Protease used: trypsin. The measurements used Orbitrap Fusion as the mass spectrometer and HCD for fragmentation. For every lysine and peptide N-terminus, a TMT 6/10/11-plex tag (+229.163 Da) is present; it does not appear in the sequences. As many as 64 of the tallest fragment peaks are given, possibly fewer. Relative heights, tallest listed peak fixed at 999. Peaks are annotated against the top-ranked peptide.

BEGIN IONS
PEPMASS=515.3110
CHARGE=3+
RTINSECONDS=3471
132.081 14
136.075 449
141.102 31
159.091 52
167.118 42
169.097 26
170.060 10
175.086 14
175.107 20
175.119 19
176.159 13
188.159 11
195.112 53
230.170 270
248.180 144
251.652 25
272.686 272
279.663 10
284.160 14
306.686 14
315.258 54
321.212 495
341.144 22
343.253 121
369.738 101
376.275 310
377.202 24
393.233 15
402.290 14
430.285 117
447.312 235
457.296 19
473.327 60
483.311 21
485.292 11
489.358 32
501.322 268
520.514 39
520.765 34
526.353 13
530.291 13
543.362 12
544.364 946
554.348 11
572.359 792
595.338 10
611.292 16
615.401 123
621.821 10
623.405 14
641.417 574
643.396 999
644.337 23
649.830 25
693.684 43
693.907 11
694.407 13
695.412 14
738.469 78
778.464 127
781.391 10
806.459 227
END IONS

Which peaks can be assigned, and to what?
376.275 y1
447.312 y2
544.364 y3
272.686 y3++
641.417 y4
321.212 y4++
738.469 y5
369.738 y5++
343.253 b1
430.285 b2
501.322 b3
572.359 b4
643.396 b5
806.459 b6
526.353 y3-H2O
623.405 y4-H2O
483.311 b3-H2O
554.348 b4-H2O
315.258 a1
402.290 a2
473.327 a3
615.401 a5
778.464 a6
141.102 internal PA-CO
167.118 internal PP-CO
169.097 internal PA
195.112 internal PP
136.075 Imm-Y
230.170 cleaved tag

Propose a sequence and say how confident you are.
1) LSAAAYPPPAK [99%]